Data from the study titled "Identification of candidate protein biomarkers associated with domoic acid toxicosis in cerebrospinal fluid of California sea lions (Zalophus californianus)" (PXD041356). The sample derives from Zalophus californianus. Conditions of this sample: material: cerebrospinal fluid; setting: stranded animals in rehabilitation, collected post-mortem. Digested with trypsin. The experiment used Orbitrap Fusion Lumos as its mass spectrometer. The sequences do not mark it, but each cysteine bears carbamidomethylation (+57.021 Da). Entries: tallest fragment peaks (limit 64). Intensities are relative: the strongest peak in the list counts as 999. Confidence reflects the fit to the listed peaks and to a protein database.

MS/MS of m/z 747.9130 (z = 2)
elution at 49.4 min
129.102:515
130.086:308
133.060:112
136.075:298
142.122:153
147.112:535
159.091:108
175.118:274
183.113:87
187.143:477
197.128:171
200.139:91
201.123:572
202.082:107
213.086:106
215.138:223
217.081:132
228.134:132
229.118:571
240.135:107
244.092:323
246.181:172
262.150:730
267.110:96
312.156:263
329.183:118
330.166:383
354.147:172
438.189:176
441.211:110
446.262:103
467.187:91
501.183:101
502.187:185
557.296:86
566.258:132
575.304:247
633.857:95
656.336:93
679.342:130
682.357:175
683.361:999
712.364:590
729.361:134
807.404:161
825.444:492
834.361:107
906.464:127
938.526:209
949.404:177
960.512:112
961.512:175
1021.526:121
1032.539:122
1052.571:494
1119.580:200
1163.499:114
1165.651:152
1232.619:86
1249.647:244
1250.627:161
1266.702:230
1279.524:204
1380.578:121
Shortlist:
1. VETLNLLHEEAVK, 0.99
Monoisotopic mass: 1493.8090 Da
Error: +1.7 ppm
Explained intensity: 54%
Bonds covered: 10 of 12
Protein: Alpha-2-macroglobulin (LOC113922167, A0A6J2D0A8)
Residues: 1165-1177
Observed mass: 1493.811 Da
Order not shown by the fragments: V1-E2, E10-A11
Peak annotations: y1-H2O = 129.102 | y1-NH3 = 130.086 | y1 = 147.112 | int TL-CO = 187.143 | int TL-H2O = 197.128 | int LN-CO = 200.139 | a2 = 201.123 | int TL = 215.138 | int LN = 228.134 | b2 = 229.118 | y2 = 246.181 | int HE = 267.110 | b3-H2O = 312.156 | int TLN = 329.183 | b3 = 330.166 | y4 = 446.262 | int HEEA = 467.187 | b5 = 557.296 | y5 = 575.304 | y11 2+ = 633.857 | y6 = 712.364 | y7 = 825.444 | y8 = 938.526 | b9-NH3 = 1032.539 | y9 = 1052.571 | y10 = 1165.651 | b11-NH3 = 1232.619 | b11 = 1249.647 | y11 = 1266.702